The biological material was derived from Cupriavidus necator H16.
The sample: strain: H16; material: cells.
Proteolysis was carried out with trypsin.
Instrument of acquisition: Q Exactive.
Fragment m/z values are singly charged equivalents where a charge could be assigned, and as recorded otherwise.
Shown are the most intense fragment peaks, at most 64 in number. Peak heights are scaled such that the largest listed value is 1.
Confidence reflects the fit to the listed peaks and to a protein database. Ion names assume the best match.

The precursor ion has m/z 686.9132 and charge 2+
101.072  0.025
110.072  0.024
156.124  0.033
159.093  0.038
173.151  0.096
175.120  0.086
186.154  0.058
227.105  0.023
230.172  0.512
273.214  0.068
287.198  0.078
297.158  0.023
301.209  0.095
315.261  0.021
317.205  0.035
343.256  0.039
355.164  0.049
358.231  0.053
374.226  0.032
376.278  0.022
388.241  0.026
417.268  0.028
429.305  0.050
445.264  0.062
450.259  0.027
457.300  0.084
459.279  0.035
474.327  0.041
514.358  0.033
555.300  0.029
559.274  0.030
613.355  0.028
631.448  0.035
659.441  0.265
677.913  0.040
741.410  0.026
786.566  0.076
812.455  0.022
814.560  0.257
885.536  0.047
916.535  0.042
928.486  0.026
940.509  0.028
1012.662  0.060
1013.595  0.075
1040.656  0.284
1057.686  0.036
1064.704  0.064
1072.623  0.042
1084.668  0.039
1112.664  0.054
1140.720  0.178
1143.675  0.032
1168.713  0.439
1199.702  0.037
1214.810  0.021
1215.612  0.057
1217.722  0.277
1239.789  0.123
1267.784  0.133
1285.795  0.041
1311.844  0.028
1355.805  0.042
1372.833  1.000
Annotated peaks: 101.072 [imm Q] | 230.172 [whole tag] | 273.214 [a1] | 301.209 [b1] | 355.164 [int PEQ] | 358.231 [b2] | 429.305 [a3] | 450.259 [y6-NH3(2+)] | 457.300 [b3] | 514.358 [int GVK(tmt)] | 559.274 [y5] | 677.913 [prec-H2O(2+)] | 786.566 [a4] | 814.560 [b4] | 916.535 [y6] | 1012.662 [a6] | 1040.656 [b6] | 1072.623 [y8] | 1140.720 [a7] | 1168.713 [b7] | 1239.789 [a8] | 1267.784 [b8] | 1372.833 [prec]
Putative peptide: (tmt)-AGVK(tmt)PEQVS
Confidence: 0.99
Mods: a TMT 6/10/11-plex tag on the N-terminus and a TMT 6/10/11-plex tag on K4; Chemical formula: C55[13C]8H107N13[15N]2O18; Precursor mass error: -0.7 ppm; Matched intensity: 64%; Bonds covered: 7 of 8; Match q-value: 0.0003; Organism: Cupriavidus necator; Precursor neutral mass: 1371.812 Da; Order taken from the database: P5-E6